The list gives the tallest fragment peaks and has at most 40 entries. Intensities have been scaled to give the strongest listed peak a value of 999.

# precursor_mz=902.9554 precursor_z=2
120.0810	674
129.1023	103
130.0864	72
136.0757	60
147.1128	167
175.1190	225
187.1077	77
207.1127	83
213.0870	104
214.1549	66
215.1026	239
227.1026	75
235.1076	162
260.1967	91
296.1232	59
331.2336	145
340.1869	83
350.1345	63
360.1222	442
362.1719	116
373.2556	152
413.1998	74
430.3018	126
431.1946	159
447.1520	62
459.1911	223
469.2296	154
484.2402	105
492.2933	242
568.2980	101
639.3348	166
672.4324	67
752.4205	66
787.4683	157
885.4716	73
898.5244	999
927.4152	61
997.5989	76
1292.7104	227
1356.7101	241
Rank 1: VDFSPDM(ox)VPELEVALK (99%)
Calculated mass: 1803.8965 Da | Share of listed intensity explained: 80% | Bonds covered: 10 of 15 | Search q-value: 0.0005 | Neutral mass: 1803.896 Da | Residues whose order the peaks leave open: V1-D2, P5-M7, P9-E10, L11-E12
Peak annotations:
ion	m/z
y(1) +K	147.1128
y(2) +L	260.1967
y(3) +A	331.2336
y(4) +V	430.3018
y(6) +LE	672.4324
y(8) +PE	898.5244
y(9) +V	997.5989
y(12) +PDM(ox)	1356.7101
b(2) +VD	215.1026
b(3) +F	362.1719
y(1)-H2O	129.1023
y(1)-NH3	130.0864
y(12)-CH4SO	1292.7104
b(4)-H2O	431.1946
a(2)	187.1077
internal-FS-CO	207.1127
internal-PD	213.0870
internal-PE	227.1026
internal-FS	235.1076
internal-PEL	340.1869
internal-DFS	350.1345
internal-PDM(ox)	360.1222
internal-SPDM(ox)	447.1520
internal-PDM(ox)V	459.1911
internal-PELE	469.2296
internal-PELEV	568.2980
internal-PELEVA	639.3348
Imm-F	120.0810

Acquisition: Species in the dataset: Spodoptera frugiperda and Trichoplusia ni. The sample: strain: Sf21; material: cells; extract: tryptic peptides, high pH reversed-phase prefractionated; method: MaxQuant Andromeda peak list, HCD FTMS. Proteolysis: trypsin. Fragment m/z values are singly charged equivalents where a charge could be assigned, and as recorded otherwise.